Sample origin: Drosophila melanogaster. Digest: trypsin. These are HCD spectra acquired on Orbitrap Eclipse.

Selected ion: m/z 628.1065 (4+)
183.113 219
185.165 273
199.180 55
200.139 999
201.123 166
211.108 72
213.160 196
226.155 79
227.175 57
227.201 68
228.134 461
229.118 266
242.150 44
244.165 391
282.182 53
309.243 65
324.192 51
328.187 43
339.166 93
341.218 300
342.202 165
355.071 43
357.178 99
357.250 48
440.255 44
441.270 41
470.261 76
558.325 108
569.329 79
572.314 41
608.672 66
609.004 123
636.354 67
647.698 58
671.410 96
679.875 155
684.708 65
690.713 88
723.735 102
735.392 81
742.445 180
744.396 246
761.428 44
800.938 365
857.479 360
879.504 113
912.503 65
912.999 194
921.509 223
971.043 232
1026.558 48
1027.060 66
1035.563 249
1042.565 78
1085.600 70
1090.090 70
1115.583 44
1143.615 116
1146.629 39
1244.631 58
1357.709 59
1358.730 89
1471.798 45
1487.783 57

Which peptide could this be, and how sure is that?
#1 NLLVEVQLLESKTYHALSNLPK (prob. 0.99)

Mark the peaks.
int. LS-H2O	183.113
int. LV-CO	185.165
int. LL-CO	199.180
a2	200.139
int. LS	201.123
b2-NH3	211.108
int. LV	213.160
y2-H2O	226.155
int. LL	227.175
b2	228.134
int. VE	229.118
int. QL	242.150
y2	244.165
b3-NH3	324.192
int. VEV	328.187
int. EVQ-H2O	339.166
b3	341.218
int. LVE	342.202
int. EVQ	357.178
y3	357.250
y8 2+	440.255
int. LVEV	441.270
int. EVQL	470.261
y5	558.325
b5	569.329
y10 2+	572.314
y11 2+	636.354
y17 3+	647.698
y6	671.410
y12 2+	679.875
y18 3+	690.713
y19 3+	723.735
y13-H2O 2+	735.392
y7	742.445
y13 2+	744.396
y20 3+	761.428
y14 2+	800.938
y15 2+	857.479
y8	879.504
y16-H2O 2+	912.503
y16-NH3 2+	912.999
y16 2+	921.509
y17 2+	971.043
y18-H2O 2+	1026.558
y18-NH3 2+	1027.060
y18 2+	1035.563
y9	1042.565
y10	1143.615
y12	1358.730
y13	1487.783